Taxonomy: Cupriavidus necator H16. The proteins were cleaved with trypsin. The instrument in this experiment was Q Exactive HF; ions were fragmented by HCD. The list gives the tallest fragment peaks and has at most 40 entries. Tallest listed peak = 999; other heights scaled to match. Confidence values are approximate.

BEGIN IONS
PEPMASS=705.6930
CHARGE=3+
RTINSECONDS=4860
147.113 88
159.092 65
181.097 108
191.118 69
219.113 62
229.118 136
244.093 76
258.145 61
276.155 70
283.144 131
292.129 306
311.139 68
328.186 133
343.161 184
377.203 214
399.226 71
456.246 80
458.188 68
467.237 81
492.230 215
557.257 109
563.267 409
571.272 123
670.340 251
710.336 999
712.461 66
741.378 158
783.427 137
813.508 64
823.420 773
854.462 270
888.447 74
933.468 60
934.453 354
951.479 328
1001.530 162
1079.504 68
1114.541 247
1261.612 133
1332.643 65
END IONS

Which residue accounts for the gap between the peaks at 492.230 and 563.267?
Taking the difference yields 71.037, in agreement with alanine (A), residue mass 71.037.

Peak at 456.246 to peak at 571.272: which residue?
Gap 115.026: aspartate (D), residue mass 115.027.

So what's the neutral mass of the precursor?
2114.057 Da [(m/z − 1.00728) × 3].

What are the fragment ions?
147.113: y1 +K
276.155: y2 +E
377.203: y3 +T
492.230: y4 +D
563.267: y5 +A
710.336: y6 +F
823.420: y7 +L
951.479: y8 +Q
1114.541: y9 +Y
1261.612: y10 +F
1332.643: y11 +A
229.118: b2 +LD
328.186: b3 +V
456.246: b4 +Q
571.272: b5 +D
670.340: b6 +V
783.427: b7 +L
854.462: b8 +A
1001.530: b9 +F
258.145: y2-18
933.468: y8-18
934.453: y8-17
467.237: y8-18(2+)
191.118: internal-AF-28
219.113: internal-AF
244.093: internal-QD
283.144: internal-FY-28
292.129: internal-YQ
311.139: internal-FY
343.161: internal-DVQ
399.226: internal-DVLA
458.188: internal-DVQD

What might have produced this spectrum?
LDVQDVLAFYQLFADTEK (prob. 0.99)

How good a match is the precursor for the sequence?
The calculated m/z is 705.6930, so the error is 0.0 ppm.

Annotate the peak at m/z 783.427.
m/z 783.427 = b7; the first 7 residues (LDVQDVL), charge 1+.

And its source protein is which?
Nitrate reductase (H16_B0776, Q0K356), residues 285 to 302.

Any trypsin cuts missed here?
No.